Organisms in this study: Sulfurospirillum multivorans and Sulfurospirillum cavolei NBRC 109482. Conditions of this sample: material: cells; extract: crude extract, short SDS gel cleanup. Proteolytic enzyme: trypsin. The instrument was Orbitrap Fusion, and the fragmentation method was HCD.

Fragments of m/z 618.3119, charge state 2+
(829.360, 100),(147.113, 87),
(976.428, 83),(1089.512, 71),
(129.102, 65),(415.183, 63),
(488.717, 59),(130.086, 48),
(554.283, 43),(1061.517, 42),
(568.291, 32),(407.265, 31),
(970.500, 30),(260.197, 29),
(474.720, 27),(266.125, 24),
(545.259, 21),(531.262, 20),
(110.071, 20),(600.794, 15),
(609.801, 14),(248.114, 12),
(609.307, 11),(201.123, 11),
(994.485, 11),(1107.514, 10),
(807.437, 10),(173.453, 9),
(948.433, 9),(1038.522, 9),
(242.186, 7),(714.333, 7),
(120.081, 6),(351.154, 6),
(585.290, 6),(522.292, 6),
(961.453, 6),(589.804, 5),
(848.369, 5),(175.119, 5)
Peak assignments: 110.071 -> imm H; 120.081 -> imm F; 129.102 -> y1-H2O; 130.086 -> y1-NH3; 147.113 -> y1; 242.186 -> y2-H2O; 248.114 -> b3-H2O; 260.197 -> y2; 266.125 -> b3; 407.265 -> y3; 415.183 -> b7++; 488.717 -> b8++; 522.292 -> y4; 545.259 -> b9++; 554.283 -> y8++; 585.290 -> b5; 589.804 -> y9++; 609.307 -> precursor-H2O++; 609.801 -> precursor-NH3++; 714.333 -> b6; 807.437 -> y6; 829.360 -> b7; 948.433 -> a8; 970.500 -> y7; 976.428 -> b8; 1061.517 -> a9; 1089.512 -> b9
Proposed peptides:
#1 GAHYREDFLK	0.99
Mods: none; Formula: C56H82N16O16; Calculated mass: 1234.6095 Da; Mass error: -0.2 ppm; Share of listed intensity explained: 84%; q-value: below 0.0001; From protein: Fumarate reductase flavoprotein subunit (frdA, A0AA86AJI6); Organism: Sulfurospirillum multivorans; Order not shown by the fragments: none